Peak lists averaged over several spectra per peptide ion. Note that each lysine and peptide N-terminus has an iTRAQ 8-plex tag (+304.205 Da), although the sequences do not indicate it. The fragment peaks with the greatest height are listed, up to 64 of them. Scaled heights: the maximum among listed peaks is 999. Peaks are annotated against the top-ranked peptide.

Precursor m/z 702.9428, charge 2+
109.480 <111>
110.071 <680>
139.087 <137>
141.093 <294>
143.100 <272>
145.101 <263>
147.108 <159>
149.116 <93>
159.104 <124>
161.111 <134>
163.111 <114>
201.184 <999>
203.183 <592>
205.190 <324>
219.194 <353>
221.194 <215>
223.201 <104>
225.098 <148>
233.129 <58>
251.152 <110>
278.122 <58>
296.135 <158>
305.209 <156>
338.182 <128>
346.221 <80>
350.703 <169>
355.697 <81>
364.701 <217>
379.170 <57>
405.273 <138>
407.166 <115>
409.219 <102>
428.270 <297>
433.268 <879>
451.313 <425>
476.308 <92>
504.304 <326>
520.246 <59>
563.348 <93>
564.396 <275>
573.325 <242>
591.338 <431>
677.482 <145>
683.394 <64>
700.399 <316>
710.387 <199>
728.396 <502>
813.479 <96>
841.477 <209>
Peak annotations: b1 at 433.27, imm. H at 110.07, b4 at 728.40, b3 at 591.34, y1 at 451.31, b2 at 504.30, a4 at 700.40, y2 at 564.40, b3-H2O at 573.33, b4^2+ at 364.70, b5 at 841.48, b4-H2O at 710.39, ASH internal at 296.14, cleaved tag at 305.21, SH internal at 225.10, y3 at 677.48, a1 at 405.27, SHL internal at 338.18, HL internal at 251.15, ASHL internal at 409.22, a5 at 813.48, a3 at 563.35, a2 at 476.31, b4-H2O^2+ at 355.70, ASH-H2O internal at 278.12
Best candidate: QASHLLK
Certainty: 99%
Monoisotopic mass: 1403.8710 Da
Backbone bonds with an ion: 6 of 6
Order taken from the database: none

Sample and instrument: The sample under study is from Arabidopsis thaliana. Precursors were fragmented using HCD.